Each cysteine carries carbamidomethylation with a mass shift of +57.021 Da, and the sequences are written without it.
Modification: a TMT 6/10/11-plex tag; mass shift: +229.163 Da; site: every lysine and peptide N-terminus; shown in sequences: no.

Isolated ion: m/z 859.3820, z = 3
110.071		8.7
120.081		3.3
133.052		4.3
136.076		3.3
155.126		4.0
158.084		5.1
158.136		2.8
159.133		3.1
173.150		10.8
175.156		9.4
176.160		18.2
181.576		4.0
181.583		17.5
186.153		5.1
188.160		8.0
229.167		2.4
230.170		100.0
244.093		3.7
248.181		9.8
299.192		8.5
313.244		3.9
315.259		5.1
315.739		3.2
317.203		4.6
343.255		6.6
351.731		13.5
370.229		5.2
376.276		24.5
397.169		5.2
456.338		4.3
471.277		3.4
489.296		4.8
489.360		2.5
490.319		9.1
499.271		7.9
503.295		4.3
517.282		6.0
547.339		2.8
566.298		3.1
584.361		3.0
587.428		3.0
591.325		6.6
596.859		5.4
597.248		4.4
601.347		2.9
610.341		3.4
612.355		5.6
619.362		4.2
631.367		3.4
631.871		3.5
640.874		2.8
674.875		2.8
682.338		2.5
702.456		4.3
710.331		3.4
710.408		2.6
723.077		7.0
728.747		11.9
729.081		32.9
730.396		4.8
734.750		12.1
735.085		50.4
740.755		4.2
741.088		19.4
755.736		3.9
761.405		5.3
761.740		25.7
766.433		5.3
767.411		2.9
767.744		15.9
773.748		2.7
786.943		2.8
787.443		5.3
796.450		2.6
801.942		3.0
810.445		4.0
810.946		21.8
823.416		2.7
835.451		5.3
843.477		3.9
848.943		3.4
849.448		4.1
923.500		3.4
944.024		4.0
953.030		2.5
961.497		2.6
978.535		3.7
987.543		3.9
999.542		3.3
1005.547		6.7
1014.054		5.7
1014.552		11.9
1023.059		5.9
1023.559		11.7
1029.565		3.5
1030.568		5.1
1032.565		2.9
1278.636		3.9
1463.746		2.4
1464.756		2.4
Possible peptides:
#1 S(+79.97)AEILS(+79.97)ES(+79.97)KS(+79.97)FENK: 0.85
#2 anything else: 0.15
Modifications: phosphorylation on S1, phosphorylation on S6, phosphorylation on S8 and phosphorylation on S10; Theoretical neutral mass: 2575.1271 Da; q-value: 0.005; Source protein: Uncharacterized protein (PF3D7_0932000, C0H583); Location: 30-43; Taxon: Plasmodium falciparum; Measured neutral mass: 2575.124 Da; Residues the ladder does not order: A2-E3, S6-S10
Assigned peaks: immonium F (120.08); intact tag (230.17); b2-H3PO4 (370.23); y1 (376.28); b1 (397.17); y2 (490.32); b3-H3PO4 (499.27); y6-H3PO4^2 (596.86); b3 (597.25); y3-H2O (601.35); b4-H3PO4 (612.36); y3 (619.36); a4 (682.34); b4 (710.33); y4 (766.43); b5 (823.42); y5-H3PO4 (835.45)

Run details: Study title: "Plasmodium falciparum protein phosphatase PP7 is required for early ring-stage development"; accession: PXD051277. Sample organism: Plasmodium falciparum 3D7. The sample: strain: 3D7 DiCre PP7-HA:loxP; material: schizonts (saponin-lysed parasite pellet); medium: RPMI 1640 with Albumax II in human erythrocytes; extract: SMOAC phosphopeptide enrichment, basic reversed-phase fractionation; tmt channels: vehicle (DMSO) vs rapamycin-induced PP7 disruption, 5 each; fraction: fraction 4. The peptides come from proteins digested with trypsin. Instrument and fragmentation method: Orbitrap Eclipse, HCD.